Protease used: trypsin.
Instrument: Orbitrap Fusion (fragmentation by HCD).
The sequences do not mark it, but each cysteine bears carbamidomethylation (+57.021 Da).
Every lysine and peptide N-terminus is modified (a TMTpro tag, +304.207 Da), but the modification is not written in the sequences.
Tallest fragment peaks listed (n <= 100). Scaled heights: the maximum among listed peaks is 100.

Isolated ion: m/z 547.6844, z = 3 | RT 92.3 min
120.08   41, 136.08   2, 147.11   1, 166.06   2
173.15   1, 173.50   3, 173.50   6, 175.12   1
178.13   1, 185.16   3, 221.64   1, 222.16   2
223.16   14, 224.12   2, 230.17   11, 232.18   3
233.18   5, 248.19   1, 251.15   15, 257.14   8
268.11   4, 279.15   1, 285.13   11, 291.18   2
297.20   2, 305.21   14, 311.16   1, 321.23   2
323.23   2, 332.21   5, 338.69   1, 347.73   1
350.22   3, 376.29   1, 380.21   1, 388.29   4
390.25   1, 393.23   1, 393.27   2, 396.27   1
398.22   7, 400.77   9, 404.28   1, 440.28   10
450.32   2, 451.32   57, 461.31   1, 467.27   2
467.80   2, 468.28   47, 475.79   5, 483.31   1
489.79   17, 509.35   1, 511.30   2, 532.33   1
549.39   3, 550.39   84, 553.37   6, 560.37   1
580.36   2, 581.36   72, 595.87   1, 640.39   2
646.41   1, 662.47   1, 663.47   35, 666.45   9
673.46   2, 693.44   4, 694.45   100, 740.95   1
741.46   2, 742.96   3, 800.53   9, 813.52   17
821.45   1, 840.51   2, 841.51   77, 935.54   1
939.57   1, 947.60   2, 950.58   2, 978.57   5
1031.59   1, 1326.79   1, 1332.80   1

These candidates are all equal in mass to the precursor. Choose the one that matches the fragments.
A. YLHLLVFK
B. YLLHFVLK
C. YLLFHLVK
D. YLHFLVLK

Select C (YLLFHLVK). How many b and y ions does each candidate match? 4 for A, 9 for B, 13 for C and 7 for D.

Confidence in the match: firm, 99%
Assignments: 451.32: y1, 550.39: y2, 663.47: y3, 800.53: y4, 400.77: y4^2, 947.60: y5, 468.28: b1, 581.36: b2, 694.45: b3, 841.51: b4, 978.57: b5, 489.79: b5^2, 595.87: b7^2, 440.28: a1, 553.37: a2, 666.45: a3, 813.52: a4, 950.58: a5, 223.16: int. HL-CO, 251.15: int. HL, 257.14: int. FH-CO, 285.13: int. FH, 350.22: int. HLV, 398.22: int. LFH, 511.30: int. LLFH, 120.08: imm(F), 136.08: imm(Y), 305.21: intact tag